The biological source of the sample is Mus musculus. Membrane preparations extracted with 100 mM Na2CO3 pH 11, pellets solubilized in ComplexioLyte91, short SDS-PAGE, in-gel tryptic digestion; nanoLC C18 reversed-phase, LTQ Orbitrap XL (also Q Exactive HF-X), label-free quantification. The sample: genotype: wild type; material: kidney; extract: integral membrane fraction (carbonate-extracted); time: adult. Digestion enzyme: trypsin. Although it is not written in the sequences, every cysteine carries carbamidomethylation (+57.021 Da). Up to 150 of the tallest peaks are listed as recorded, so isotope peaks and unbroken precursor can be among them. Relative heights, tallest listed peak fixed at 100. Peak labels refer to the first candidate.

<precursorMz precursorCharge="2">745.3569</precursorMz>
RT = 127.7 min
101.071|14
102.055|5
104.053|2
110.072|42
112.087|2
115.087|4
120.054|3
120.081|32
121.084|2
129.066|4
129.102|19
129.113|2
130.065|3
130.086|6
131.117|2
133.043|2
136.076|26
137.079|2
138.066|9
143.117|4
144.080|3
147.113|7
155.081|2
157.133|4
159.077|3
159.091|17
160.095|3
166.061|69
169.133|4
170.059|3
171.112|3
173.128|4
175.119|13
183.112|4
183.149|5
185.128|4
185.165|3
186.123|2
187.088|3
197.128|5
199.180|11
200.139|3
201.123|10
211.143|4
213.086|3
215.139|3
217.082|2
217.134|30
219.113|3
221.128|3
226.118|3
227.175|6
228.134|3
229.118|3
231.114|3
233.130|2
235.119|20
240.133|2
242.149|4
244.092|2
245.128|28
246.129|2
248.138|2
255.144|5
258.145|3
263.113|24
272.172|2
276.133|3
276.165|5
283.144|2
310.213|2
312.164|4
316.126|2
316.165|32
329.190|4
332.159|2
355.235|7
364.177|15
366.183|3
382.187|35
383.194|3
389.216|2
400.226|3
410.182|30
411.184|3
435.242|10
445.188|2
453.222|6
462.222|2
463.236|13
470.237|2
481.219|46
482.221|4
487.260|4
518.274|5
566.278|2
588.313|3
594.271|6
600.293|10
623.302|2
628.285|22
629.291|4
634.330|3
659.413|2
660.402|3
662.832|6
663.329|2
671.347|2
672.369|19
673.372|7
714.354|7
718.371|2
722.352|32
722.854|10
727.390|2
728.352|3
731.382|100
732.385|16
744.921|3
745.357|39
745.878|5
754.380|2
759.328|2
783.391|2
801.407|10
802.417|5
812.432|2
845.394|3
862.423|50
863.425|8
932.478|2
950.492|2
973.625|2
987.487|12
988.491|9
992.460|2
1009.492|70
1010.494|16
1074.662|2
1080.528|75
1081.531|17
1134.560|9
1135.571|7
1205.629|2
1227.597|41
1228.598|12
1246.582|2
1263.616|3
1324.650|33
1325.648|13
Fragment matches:
175.12 y1 +R
272.17 y2 +P
329.19 y3 +G
400.23 y4 +A
487.26 y5 +S
634.33 y6 +F
731.38 y7 +P
862.42 y8 +M
1009.49 y9 +F
1080.53 y10 +A
1227.60 y11 +F
1324.65 y12 +P
662.83 y12^2
166.06 b1 +[Formyl]-H
263.11 b2 +P
410.18 b3 +F
481.22 b4 +A
628.29 b5 +F
759.33 b6 +M
255.14 y2-17
312.16 y3-17
470.24 y5-17
714.35 y7-17
845.39 y8-17
992.46 y9-17
138.07 a1
235.12 a2
382.19 a3
453.22 a4
600.29 a5
745.36 prec^2
101.07 int(AG-28)
129.07 int(AG)
155.08 int(GP)
159.08 int(SA)
217.13 int(PF-28)
219.11 int(FA)
226.12 int(AGP)
245.13 int(PF)
316.17 int(PFA)
332.16 int(PFS)
366.18 int(FAF)
463.24 int(PFAF)
594.27 int(PFAFM)
104.05 Imm-M
110.07 Imm-H
112.09 Imm-R-17
120.08 Imm-F
129.11 Imm-R
121.08 Imm-F isotope
246.13 int(PF) isotope
383.19 a3 isotope
411.18 b3 isotope
482.22 b4 isotope
629.29 b5 isotope
663.33 y12^2 isotope
732.39 y7 isotope
863.43 y8 isotope
1010.49 y9 isotope
1081.53 y10 isotope
1228.60 y11 isotope
1325.65 y12 isotope
Leading candidate: [Formyl]-HPFAFMPFSAGPR
Assignment confidence: 0.90
Theoretical neutral mass: 1488.6972 Da; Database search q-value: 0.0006; Taxon: Mus musculus; Residues whose order the peaks leave open: none